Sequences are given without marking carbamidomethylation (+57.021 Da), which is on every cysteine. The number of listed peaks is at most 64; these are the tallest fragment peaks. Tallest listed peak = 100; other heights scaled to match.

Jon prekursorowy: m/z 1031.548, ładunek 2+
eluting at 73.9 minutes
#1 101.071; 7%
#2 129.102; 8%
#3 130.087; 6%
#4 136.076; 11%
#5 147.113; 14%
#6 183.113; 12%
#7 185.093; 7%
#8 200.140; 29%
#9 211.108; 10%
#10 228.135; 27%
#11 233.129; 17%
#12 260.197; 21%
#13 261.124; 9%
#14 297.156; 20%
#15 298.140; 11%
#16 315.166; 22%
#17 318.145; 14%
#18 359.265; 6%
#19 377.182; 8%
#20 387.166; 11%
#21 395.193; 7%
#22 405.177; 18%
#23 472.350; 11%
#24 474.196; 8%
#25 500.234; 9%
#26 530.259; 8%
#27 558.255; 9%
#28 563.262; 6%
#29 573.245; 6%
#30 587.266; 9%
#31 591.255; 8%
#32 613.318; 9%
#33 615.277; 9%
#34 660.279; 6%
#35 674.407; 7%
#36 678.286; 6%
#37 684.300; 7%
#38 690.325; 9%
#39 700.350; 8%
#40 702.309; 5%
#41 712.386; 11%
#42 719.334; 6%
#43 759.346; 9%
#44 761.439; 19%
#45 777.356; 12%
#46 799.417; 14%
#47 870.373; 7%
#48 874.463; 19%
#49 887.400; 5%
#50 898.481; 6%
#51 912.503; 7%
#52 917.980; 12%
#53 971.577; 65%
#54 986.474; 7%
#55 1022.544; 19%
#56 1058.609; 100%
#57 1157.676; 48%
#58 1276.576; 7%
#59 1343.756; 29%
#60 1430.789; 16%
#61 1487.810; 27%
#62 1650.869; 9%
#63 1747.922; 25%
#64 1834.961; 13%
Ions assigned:
a1: 101.071
y1-H2O: 129.102
y1-NH3: 130.087
immonium Y: 136.076
y1: 147.113
SP internal: 185.093
a2: 200.140
b2-NH3: 211.108
b2: 228.135
PY-CO internal: 233.129
y2: 260.197
PY internal: 261.124
b3-H2O: 297.156
b3-NH3: 298.140
b3: 315.166
PYG internal: 318.145
y3: 359.265
b4-NH3: 395.193
SPYG internal: 405.177
y4: 472.350
PISSD internal: 500.234
b5-NH3: 558.255
PYGSW internal: 591.255
PISSDL internal: 613.318
b6-NH3: 615.277
y6: 674.407
PYGSWV internal: 690.325
b7-NH3: 702.309
b7: 719.334
y7: 761.439
y16++: 874.463
b8-H2O: 887.400
y17++: 917.980
y9: 971.577
b9-H2O: 986.474
prec-H2O++: 1022.544
y10: 1058.609
y11: 1157.676
y12: 1343.756
y13: 1430.789
y14: 1487.810
y15: 1650.869
y16: 1747.922
y17: 1834.961
Rank 1: QVSPYGSWVSPISSDLVIK
Certainty: 0.99
Modified residues: none | Calculated mass: 2061.0783 Da | Share of listed intensity explained: 82% | Cleavages seen: 15 of 18 | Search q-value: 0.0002 | Precursor neutral mass: 2061.081 Da | Order not shown by the fragments: Q1-V2, P11-I12, S14-D15

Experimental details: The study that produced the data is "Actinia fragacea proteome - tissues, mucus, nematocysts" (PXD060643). Species: Actinia fragacea. Experimental condition: extract: SDT buffer protein extract, trypsin digest. Proteins were proteolysed with trypsin. Mass spectrometer: Q Exactive HF. Fragmentation method: HCD.